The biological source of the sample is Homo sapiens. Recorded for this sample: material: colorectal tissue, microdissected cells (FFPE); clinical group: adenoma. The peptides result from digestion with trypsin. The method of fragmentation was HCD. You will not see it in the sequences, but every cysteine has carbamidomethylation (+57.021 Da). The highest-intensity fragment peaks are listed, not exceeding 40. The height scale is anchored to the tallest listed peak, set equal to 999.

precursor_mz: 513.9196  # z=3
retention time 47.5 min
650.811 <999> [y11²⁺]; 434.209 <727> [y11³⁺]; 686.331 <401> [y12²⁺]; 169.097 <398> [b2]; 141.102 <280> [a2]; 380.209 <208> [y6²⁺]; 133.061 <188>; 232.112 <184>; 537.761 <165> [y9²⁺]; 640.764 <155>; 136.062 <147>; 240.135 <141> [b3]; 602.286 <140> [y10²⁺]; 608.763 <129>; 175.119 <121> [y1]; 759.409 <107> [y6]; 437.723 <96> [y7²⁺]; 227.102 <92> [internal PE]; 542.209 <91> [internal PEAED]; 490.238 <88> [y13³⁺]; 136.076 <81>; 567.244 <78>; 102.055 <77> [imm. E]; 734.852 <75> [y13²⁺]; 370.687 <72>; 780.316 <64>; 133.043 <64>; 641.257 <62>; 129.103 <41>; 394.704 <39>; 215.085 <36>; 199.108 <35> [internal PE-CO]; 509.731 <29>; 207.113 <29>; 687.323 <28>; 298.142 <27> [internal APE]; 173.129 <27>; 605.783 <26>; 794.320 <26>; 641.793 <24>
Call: APAPEAEDEEVARR - 0.99
Mods: none; Elemental formula: C63H102N20O25; Monoisotopic mass: 1538.7325 Da; Precursor mass error: +2.9 ppm; Taxon: Homo sapiens; Order not fixed by the main ion series: A6-E7, E9-R13